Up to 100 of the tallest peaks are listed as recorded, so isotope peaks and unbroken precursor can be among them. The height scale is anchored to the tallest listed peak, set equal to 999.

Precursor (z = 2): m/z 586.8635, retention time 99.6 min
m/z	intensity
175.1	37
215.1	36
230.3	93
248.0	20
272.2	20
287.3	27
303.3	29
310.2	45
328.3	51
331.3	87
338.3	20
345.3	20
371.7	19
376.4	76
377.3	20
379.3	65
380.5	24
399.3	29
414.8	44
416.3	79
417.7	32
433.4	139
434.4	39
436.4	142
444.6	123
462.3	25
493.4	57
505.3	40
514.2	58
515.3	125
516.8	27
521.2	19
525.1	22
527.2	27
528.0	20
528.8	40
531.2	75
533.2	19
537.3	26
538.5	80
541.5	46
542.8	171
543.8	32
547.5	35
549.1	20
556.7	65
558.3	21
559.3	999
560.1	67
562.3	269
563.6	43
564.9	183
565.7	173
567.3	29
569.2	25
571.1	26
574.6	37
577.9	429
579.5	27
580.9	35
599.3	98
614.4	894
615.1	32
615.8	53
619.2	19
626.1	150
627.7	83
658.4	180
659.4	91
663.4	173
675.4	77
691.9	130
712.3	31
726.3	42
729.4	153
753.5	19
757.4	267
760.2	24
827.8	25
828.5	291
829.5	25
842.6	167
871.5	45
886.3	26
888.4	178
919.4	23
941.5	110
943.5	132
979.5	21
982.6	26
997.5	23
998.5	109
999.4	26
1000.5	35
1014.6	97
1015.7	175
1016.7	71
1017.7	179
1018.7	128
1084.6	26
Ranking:
#1 [+229.1629]-TLDVVALGR: very high
Molecular formula: C49[13C]4H94N13[15N]O15
Monoisotopic mass: 1171.7128 Da
Precursor mass error: -0.3 ppm
Backbone bonds with an ion: 8 of 8
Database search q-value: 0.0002
Neutral mass: 1171.712 Da
Stretches of unproven order: none
Labelled peaks:
175.1: y1
215.1: y2-NH3
331.3: b1
345.3: y3
399.3: y4-NH3
515.3: y5
559.3: b3
560.1: b3 M+1
577.9: prec-H2O++
614.4: y6
658.4: b4
659.4: b4 M+1
729.4: y7
757.4: b5
828.5: b6
829.5: b6 M+1
842.6: y8
941.5: b7
998.5: b8
999.4: b8 M+1

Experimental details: Source species: Paratrimastix pyriformis. Recorded for this sample: material: cells; tmt channels: differential centrifugation subcellular fractions (LOPIT). Enzymatic digestion was performed using trypsin. Precursors were fragmented using CID; instrument: Orbitrap Fusion. Fragments were measured at unit resolution, so match them within 0.5 m/z.